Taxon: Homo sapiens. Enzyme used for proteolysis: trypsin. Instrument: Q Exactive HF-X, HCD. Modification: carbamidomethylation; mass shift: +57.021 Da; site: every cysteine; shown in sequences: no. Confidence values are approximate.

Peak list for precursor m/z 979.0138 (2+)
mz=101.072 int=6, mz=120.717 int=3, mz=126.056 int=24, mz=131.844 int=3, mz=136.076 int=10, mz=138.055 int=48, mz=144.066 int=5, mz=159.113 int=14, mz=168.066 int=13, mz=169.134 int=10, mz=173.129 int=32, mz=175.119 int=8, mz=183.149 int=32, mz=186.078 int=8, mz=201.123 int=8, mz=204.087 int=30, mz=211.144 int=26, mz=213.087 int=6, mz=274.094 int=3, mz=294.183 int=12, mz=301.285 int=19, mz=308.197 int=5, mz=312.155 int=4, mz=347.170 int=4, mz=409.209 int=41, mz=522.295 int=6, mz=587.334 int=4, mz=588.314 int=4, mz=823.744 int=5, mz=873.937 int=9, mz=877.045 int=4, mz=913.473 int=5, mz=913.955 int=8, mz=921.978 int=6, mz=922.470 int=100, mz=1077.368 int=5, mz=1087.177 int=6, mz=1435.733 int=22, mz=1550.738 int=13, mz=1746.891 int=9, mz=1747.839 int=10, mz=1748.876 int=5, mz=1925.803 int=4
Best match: IPPVN[+0.9840]TNLENLYLQGN[+0.9840]R, highly likely, 90%
Calculated monoisotopic mass: 1955.9953 Da; Protein match: Fibromodulin (FMOD, Q06828); Order taken from the database: T6-Y12, L13-Q14, G15-N16
What each peak is: 922.470 y16(2+); 409.209 int(PPVN[+0.9840]); 183.149 a2; 211.144 b2; 1435.733 y12; 1550.738 y13; 294.183 int(PPV); 136.076 immonium Y; 873.937 y15(2+); 1746.891 y15; 175.119 y1; 913.955 y16-NH3(2+); 522.295 b5; 101.072 immonium Q; 913.473 y16-H2O(2+); 308.197 b3; 588.314 y5; 347.170 y3; 312.155 int(PVN[+0.9840])